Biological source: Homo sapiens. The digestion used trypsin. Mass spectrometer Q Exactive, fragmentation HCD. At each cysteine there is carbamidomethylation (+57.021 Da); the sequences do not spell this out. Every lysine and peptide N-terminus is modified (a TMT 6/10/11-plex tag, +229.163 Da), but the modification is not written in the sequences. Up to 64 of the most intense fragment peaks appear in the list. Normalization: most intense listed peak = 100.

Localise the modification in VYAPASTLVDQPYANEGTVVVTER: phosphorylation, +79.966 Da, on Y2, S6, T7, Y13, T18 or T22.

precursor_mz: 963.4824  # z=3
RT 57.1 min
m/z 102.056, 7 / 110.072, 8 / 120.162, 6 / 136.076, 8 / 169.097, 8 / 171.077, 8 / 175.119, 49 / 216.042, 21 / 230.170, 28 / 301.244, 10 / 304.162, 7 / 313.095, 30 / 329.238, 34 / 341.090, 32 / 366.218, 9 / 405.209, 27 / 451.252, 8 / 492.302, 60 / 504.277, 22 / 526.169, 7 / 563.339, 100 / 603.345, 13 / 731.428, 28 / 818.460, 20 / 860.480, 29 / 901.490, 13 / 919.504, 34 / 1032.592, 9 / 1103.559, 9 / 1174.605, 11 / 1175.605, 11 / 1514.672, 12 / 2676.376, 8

Y13 is the modified position, so the peptide reads VYAPASTLVDQPY[Phospho]ANEGTVVVTER. A modification at Y13 accounts for y8+ at 860.480, y10+ at 1103.559 and y11+ at 1174.605, whereas one at T18 does not. There is a fit between b7+ at 919.504 and b8+ at 1032.592 and Y13, and none between b7+ at 919.504 and b8+ at 1032.592 and T7. The evidence from b6+ at 818.460, b7+ at 919.504 and b8+ at 1032.592 fits Y13 and not S6.

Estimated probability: 99%
Annotated peaks: 563.339 [b3+]; 492.302 [b2+]; 175.119 [y1+]; 329.238 [b1+]; 919.504 [b7+]; 341.090 [int. PY[Phospho]]; 313.095 [int. PY[Phospho]-CO]; 860.480 [y8+]; 230.170 [tag ion]; 731.428 [b5+]; 405.209 [y3+]; 504.277 [y4+]; 216.042 [immonium Y(ph)]; 818.460 [b6+]; 603.345 [y5+]; 901.490 [b7-H2O+]; 1175.605 [y11+ iso1]; 1174.605 [y11+]; 301.244 [a1+]; 1032.592 [b8+]; 1103.559 [y10+]; 136.076 [immonium Y]; 169.097 [int. AP]; 304.162 [y2+]; 526.169 [int. PY[Phospho]AN]; 102.056 [immonium E]